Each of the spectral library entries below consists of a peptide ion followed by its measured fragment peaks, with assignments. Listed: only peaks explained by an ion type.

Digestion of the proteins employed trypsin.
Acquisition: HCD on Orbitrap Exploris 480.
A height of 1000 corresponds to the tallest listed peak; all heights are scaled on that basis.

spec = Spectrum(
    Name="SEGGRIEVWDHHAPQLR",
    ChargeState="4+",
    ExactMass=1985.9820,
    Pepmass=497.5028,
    peakList=[(110.071, 1000, "H immonium"), (158.092, 31, "y1-NH3"), (159.091, 83, "W immonium"), (175.119, 125, "y1"), (181.108, 60, "HA-CO internal"), (189.087, 887, "a2"), (199.072, 20, "b2-H2O"), (209.103, 127, "HA internal"), (217.082, 268, "b2"), (226.119, 41, "PQ internal"), (247.130, 30, "HH-CO internal"), (257.161, 31, "y4++"), (271.151, 25, "GGR internal"), (275.125, 86, "HH internal"), (288.202, 23, "y2"), (302.114, 16, "WD internal"), (339.202, 24, "PQL internal"), (361.208, 372, "y6++"), (416.262, 25, "y3"), (429.738, 453, "y7++"), (439.171, 20, "WDH internal"), (487.250, 28, "y8++"), (513.314, 706, "y4"), (571.287, 56, "y9-H2O++"), (571.966, 24, "y14+++"), (580.290, 174, "y9++"), (584.351, 719, "y5"), (590.976, 826, "y15+++"), (633.794, 18, "b11++"), (633.990, 181, "y16+++"), (685.837, 24, "y11-NH3++"), (694.340, 31, "y11++"), (704.384, 20, "y6-NH3"), (721.409, 429, "y6"), (729.353, 49, "b7"), (858.470, 27, "y7"), (973.494, 28, "y8"), (1129.522, 31, "b10")]
)
ID confidence: 0.99

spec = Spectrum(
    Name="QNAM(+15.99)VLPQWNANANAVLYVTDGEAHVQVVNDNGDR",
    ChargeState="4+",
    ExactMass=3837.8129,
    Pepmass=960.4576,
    peakList=[(136.075, 143, "Y immonium"), (158.092, 73, "y1-NH3"), (159.091, 545, "W immonium"), (175.118, 326, "y1"), (186.087, 223, "NA internal"), (201.123, 73, "VT internal"), (226.118, 380, "PQ internal"), (243.109, 130, "b2"), (257.124, 76, "ANA internal"), (277.154, 79, "LY internal"), (285.154, 86, "NAV internal"), (314.145, 121, "b3"), (333.122, 74, "NAM(+15.99) internal"), (371.166, 156, "NANA internal"), (376.223, 72, "VLY internal"), (412.195, 109, "PQW internal"), (432.189, 97, "NAM(+15.99)V internal"), (444.154, 366, "b4-NH3"), (461.179, 132, "b4"), (461.214, 310, "y4"), (526.240, 222, "PQWN internal"), (532.253, 81, "a5"), (543.222, 393, "b5-NH3"), (560.249, 429, "b5"), (597.277, 226, "PQWNA internal"), (609.335, 108, "b6-CH4SO"), (626.802, 158, "y11++"), (645.339, 99, "a6"), (655.321, 268, "b6-H2O"), (656.310, 396, "b6-NH3"), (662.322, 118, "y12++"), (673.332, 854, "b6"), (690.280, 229, "y6"), (711.320, 149, "PQWNAN internal"), (755.354, 389, "y14++"), (789.349, 269, "y7"), (812.871, 230, "y15++"), (863.392, 512, "y16++"), (888.416, 215, "y8"), (898.445, 305, "b8"), (912.925, 542, "y17++"), (985.944, 108, "y18-NH3++"), (994.457, 828, "y18++"), (1016.474, 525, "y9"), (1051.003, 1000, "y19++"), (1056.164, 96, "y29+++"), (1056.502, 247, "y29+++ M+1"), (1066.508, 103, "b9-H2O"), (1084.524, 100, "b9"), (1100.531, 488, "y20++"), (1115.542, 416, "y10"), (1136.050, 247, "y21++"), (1184.564, 116, "y22-NH3++"), (1193.074, 313, "y22++"), (1228.593, 188, "y23++"), (1252.600, 332, "y11"), (1285.613, 227, "y24++"), (1321.136, 144, "y25++"), (1323.633, 214, "y12"), (1369.640, 90, "y26-NH3++"), (1378.154, 126, "y26++"), (1509.704, 189, "y14"), (1510.701, 211, "y14 M+1"), (1725.777, 174, "y16")]
)
ID confidence: 0.99

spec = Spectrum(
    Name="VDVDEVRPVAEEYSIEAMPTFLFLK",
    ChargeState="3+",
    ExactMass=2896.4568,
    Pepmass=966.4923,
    peakList=[(120.081, 86, "F immonium"), (129.102, 43, "y1-H2O"), (136.075, 447, "Y immonium"), (147.113, 121, "y1"), (173.128, 124, "SI-CO internal"), (187.107, 48, "a2"), (199.108, 49, "PT internal"), (201.087, 98, "AE internal"), (201.123, 81, "SI internal"), (215.103, 179, "b2"), (243.134, 65, "IE internal"), (251.103, 44, "YS internal"), (260.197, 55, "y2"), (314.171, 115, "b3"), (328.165, 46, "PTF-H2O internal"), (330.129, 69, "DVD internal"), (330.166, 68, "SIE internal"), (344.146, 42, "VDE internal"), (346.175, 172, "PTF internal"), (401.203, 43, "SIEA internal"), (407.264, 151, "y3"), (433.263, 65, "y7++"), (459.259, 90, "PTFL internal"), (520.348, 87, "y4"), (526.249, 42, "PVAEE internal"), (558.241, 84, "b5"), (606.327, 114, "PTFLF internal"), (667.416, 77, "y5"), (669.829, 193, "b12++"), (719.415, 78, "PTFLFL internal"), (751.364, 42, "b13++"), (785.872, 283, "b14-H2O++"), (794.878, 85, "b14++"), (795.380, 104, "b14++ M+1"), (813.408, 171, "b7"), (842.418, 41, "b15-H2O++"), (847.513, 37, "y7-H2O"), (865.516, 1000, "y7"), (910.464, 62, "b8"), (915.942, 73, "b16++"), (996.556, 420, "y8"), (1009.529, 129, "b9"), (1067.593, 383, "y9"), (1080.567, 146, "b10"), (1170.626, 60, "y20++"), (1178.623, 71, "y10-H2O"), (1196.636, 549, "y10"), (1209.609, 179, "b11"), (1309.717, 123, "y11"), (1338.650, 486, "b12"), (1396.752, 93, "y12"), (1501.707, 191, "b13"), (1570.737, 251, "b14-H2O"), (1588.745, 123, "b14"), (1589.746, 149, "b14 M+1")]
)
ID confidence: 0.99

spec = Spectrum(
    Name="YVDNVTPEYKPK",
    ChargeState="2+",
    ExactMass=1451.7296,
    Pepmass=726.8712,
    peakList=[(129.102, 385, "y1-H2O"), (136.076, 1000, "Y immonium"), (147.113, 216, "y1"), (226.155, 124, "y2-H2O"), (235.144, 833, "a2"), (244.165, 216, "y2"), (263.139, 236, "b2"), (329.145, 123, "VDN internal"), (372.259, 113, "y3"), (378.165, 94, "b3"), (390.165, 86, "PEY internal"), (430.192, 156, "DNVT internal"), (492.205, 137, "b4"), (518.260, 303, "PEYK internal"), (535.322, 160, "y4"), (563.284, 101, "a5"), (591.276, 116, "b5"), (595.801, 78, "y10++"), (717.860, 115, "precursor-H2O++"), (761.418, 605, "y6"), (862.467, 535, "y7"), (961.535, 119, "y8"), (1075.584, 147, "y9"), (1190.605, 440, "y10")]
)
ID confidence: 0.99

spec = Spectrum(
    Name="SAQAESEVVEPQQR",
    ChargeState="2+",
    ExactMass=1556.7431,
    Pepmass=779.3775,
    peakList=[(131.081, 123, "a2"), (159.076, 193, "b2"), (172.108, 36, "AQ-CO internal"), (175.119, 125, "y1"), (200.102, 131, "AQ internal"), (201.087, 33, "AE internal"), (217.082, 61, "ES internal"), (269.125, 53, "b3-H2O"), (287.135, 340, "b3"), (288.119, 32, "AES internal"), (303.177, 35, "y2"), (316.150, 33, "SEV internal"), (329.145, 99, "QAE internal"), (341.146, 70, "b4-NH3"), (358.171, 257, "b4"), (459.218, 40, "a5"), (469.204, 59, "b5-H2O"), (487.214, 147, "b5"), (511.260, 98, "y4-NH3"), (528.290, 1000, "y4"), (556.235, 56, "b6-H2O"), (574.245, 44, "b6"), (639.317, 50, "y5-H2O"), (657.331, 583, "y5"), (685.279, 113, "b7-H2O"), (691.338, 112, "y12-H2O++"), (703.285, 77, "b7"), (756.399, 763, "y6"), (784.347, 65, "b8-H2O"), (802.358, 83, "b8"), (855.467, 500, "y7"), (883.415, 31, "b9-H2O"), (901.429, 39, "b9"), (966.492, 35, "y8-H2O"), (984.510, 288, "y8"), (1053.530, 33, "y9-H2O"), (1071.542, 938, "y9"), (1182.578, 78, "y10-H2O"), (1200.582, 496, "y10"), (1253.606, 40, "y11-H2O"), (1271.623, 493, "y11"), (1382.654, 35, "y12-NH3")]
)
ID confidence: 0.99

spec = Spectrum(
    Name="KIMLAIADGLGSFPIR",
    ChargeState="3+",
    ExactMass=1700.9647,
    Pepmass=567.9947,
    peakList=[(120.081, 1000, "F immonium"), (175.119, 91, "y1"), (193.131, 45, "y3++"), (244.093, 33, "ADG internal"), (316.166, 37, "MLA internal"), (358.213, 107, "IML internal"), (368.229, 112, "y3-NH3"), (385.254, 261, "y3"), (429.252, 49, "IMLA internal"), (532.323, 130, "y4"), (557.347, 148, "b5"), (619.353, 134, "y5"), (642.433, 48, "a6"), (658.366, 56, "y6-H2O"), (670.432, 157, "b6"), (676.377, 820, "y6"), (741.467, 32, "b7"), (789.460, 56, "y7"), (846.481, 104, "y8"), (885.518, 42, "a9"), (913.513, 174, "b9"), (961.510, 54, "y9"), (1032.546, 37, "y10")]
)
ID confidence: 0.99